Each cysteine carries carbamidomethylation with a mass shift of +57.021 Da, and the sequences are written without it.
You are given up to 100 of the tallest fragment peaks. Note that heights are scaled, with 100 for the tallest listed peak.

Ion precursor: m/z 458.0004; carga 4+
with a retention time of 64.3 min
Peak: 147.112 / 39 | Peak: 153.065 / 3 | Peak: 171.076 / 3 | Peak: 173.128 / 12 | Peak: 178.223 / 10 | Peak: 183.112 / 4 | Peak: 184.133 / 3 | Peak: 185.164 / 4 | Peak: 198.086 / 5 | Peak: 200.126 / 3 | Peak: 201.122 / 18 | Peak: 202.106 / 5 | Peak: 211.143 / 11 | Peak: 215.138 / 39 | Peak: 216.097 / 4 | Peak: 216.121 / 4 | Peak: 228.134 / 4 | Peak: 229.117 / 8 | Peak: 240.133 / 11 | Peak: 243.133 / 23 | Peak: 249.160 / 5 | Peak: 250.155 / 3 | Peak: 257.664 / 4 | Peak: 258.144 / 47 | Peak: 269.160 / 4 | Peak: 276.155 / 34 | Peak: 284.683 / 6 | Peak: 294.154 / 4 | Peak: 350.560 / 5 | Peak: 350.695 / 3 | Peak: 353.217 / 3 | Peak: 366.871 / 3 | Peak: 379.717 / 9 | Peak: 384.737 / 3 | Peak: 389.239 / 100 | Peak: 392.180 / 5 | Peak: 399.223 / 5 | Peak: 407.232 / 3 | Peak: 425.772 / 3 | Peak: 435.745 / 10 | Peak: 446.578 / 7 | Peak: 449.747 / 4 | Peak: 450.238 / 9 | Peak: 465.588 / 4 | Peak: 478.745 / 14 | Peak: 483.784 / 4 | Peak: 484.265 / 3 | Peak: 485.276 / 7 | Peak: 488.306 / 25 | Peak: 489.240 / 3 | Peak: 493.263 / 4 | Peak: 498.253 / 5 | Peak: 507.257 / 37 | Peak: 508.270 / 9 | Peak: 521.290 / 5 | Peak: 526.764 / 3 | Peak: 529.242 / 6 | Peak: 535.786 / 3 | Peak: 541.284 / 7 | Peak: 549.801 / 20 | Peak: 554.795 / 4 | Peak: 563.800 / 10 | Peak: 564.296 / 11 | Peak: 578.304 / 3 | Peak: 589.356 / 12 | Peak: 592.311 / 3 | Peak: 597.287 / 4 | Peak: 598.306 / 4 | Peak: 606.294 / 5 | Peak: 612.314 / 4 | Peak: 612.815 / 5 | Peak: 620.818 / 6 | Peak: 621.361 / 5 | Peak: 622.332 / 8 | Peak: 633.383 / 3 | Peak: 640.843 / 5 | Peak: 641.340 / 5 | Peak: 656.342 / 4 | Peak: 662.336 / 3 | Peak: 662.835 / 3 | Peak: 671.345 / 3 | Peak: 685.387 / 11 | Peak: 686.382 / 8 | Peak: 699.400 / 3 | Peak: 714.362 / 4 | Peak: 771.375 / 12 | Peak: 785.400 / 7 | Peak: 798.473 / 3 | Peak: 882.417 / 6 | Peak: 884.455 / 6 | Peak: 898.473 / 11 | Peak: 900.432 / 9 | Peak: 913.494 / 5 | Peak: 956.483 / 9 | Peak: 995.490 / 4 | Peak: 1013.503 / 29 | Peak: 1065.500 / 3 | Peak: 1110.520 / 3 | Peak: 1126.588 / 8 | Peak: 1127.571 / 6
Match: LEK[GG]HYLDINTVLEK
Confidence in the match: 0.99
Could also be: none in contention
Theoretical neutral mass: 1827.9731 Da
Error: -0.3 ppm
Share of listed intensity explained: 64%
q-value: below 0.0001
Protein match: E3 ubiquitin-protein ligase RNF213 (RNF213, Q63HN8)
Residues: 3169-3182
Taxon: Homo sapiens
Order taken from the database: L1-E2
Matched peaks:
- 147.11: y1
- 276.16: y2
- 389.24: y3
- 488.31: y4
- 589.36: y5
- 243.13: b2
- 485.28: b3
- 622.33: b4
- 785.40: b5
- 898.47: b6
- 449.75: b6++
- 1013.50: b7
- 507.26: b7++
- 1126.59: b8
- 563.80: b8++
- 620.82: b9++
- 671.35: b10++
- 258.14: y2-H2O
- 685.39: y6-H2O
- 686.38: y6-NH3
- 798.47: y7-H2O
- 913.49: y8-H2O
- 995.49: b7-H2O
- 498.25: b7-H2O++
- 554.80: b8-H2O++
- 612.31: b9-NH3++
- 662.34: b10-H2O++
- 662.84: b10-NH3++
- 215.14: a2
- 173.13: int TV-CO
- 183.11: int TV-H2O
- 198.09: int NT-H2O
- 201.12: int TV
- 216.10: int NT
- 228.13: int IN
- 229.12: int LD
- 392.18: int YLD
- 529.24: int HYLD
- 564.30: b8++ isotope
- 612.82: b9-NH3++ isotope

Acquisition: Source species: Homo sapiens. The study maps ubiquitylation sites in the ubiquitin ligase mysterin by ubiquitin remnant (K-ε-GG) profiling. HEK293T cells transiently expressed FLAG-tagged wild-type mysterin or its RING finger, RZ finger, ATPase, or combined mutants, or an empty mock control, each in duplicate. The sample was digested using trypsin. The measurements used Orbitrap Fusion Lumos as the mass spectrometer and HCD for fragmentation.